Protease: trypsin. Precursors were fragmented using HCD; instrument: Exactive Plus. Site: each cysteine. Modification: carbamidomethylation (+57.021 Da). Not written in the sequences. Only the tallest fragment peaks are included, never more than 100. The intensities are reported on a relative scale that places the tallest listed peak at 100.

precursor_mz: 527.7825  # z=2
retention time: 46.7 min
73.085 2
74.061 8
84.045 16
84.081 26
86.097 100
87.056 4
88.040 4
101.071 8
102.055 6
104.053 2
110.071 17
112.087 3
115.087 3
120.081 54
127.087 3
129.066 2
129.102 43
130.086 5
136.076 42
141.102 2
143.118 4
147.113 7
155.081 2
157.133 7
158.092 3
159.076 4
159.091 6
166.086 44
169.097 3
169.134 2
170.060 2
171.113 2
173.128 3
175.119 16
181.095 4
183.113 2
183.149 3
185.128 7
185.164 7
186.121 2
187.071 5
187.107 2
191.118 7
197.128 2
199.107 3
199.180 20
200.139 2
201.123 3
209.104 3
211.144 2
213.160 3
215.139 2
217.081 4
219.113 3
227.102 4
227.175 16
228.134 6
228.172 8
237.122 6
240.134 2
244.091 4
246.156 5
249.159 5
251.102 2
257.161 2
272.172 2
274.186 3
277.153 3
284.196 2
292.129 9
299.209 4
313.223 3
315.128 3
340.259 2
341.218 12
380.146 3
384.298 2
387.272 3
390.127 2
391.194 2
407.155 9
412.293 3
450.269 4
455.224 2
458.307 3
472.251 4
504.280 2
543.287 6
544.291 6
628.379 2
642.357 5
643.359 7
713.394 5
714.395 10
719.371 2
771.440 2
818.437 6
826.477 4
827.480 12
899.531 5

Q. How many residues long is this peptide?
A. It has 9 residues.

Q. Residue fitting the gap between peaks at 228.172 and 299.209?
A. Gap: 71.037 | Match: alanine (A) | Residue mass: 71.037

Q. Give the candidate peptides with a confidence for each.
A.
1. VKAIYQDAF	95%

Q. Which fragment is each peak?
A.
84.05	imm Q-NH3
84.08	imm K-NH3
86.10	imm L/I
88.04	imm D
101.07	imm Q
120.08	imm F
136.08	imm Y
166.09	y1
211.14	b2-NH3
219.11	y2-H2O
228.17	b2
237.12	y2
299.21	b3
313.22	KAI internal
315.13	QDA internal
384.30	a4
407.16	YQD internal
412.29	b4
818.44	b7
Another precursor seems to contribute: ILLAVAPEAR, charge 2, m/z 526.83; its peaks: y1 175.12, b2 227.18, y2 246.16, b3 340.26, y4 472.25, y5 543.29, y6 642.36, y7 713.39, y8 826.48